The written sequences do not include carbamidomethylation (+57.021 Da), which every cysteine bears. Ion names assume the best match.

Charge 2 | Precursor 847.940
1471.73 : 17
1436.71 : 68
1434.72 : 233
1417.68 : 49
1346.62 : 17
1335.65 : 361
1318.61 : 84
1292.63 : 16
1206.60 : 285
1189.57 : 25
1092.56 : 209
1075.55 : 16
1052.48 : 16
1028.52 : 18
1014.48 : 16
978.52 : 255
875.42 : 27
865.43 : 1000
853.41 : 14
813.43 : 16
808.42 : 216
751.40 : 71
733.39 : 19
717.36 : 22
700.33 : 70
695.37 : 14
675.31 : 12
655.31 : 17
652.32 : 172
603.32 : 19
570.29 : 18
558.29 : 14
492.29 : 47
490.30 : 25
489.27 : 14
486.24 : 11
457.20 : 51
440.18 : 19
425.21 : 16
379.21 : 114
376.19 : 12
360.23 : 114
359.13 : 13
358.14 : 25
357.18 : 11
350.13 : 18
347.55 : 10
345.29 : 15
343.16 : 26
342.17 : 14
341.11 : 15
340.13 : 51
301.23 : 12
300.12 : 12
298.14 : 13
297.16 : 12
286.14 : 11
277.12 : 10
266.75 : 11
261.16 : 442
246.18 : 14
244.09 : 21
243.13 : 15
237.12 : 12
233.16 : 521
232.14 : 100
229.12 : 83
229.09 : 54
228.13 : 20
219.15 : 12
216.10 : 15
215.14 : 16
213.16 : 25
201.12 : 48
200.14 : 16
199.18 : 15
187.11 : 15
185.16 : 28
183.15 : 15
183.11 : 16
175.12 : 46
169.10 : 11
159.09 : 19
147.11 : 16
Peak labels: y1+ (175.12) | internal IV-CO (185.16) | internal NI-CO (200.14) | internal VE-CO (201.12) | internal IV (213.16) | internal EN-CO (216.10) | internal NI (228.13) | internal NN (229.09) | internal VE (229.12) | y2+ (232.14) | a2+ (233.16) | internal EN (244.09) | b2+ (261.16) | internal NNI (342.17) | internal VEN (343.16) | b3+ (360.23) | y3+ (379.21) | internal VENN (457.20) | b4+ (489.27) | y4+ (492.29) | y5+ (652.32) | b6-NH3+ (700.33) | b6+ (717.36) | y6+ (751.40) | y7+ (808.42) | y8+ (865.43) | y9+ (978.52) | y10+ (1092.56) | y11-NH3+ (1189.57) | y11+ (1206.60) | y12-NH3+ (1318.61) | y12+ (1335.65) | y13-NH3+ (1417.68) | y13+ (1434.72)
Likeliest peptide: FIVENNIGGVCLFGR
Certainty: confident
Alternative assignments: nothing close
Mods: only the fixed ones; Theoretical neutral mass: 1693.8610 Da; Bonds covered: 13 of 14; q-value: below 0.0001; Precursor neutral mass: 1693.865 Da

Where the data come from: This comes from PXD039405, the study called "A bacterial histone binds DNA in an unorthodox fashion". Experimental condition: organism: Bdellovibrio bacteriovorus; material: cells; extract: whole cell extract; method: Q Exactive, HCD, 120 min gradient. Enzymatic digestion was performed using trypsin. Peptides were fragmented with HCD.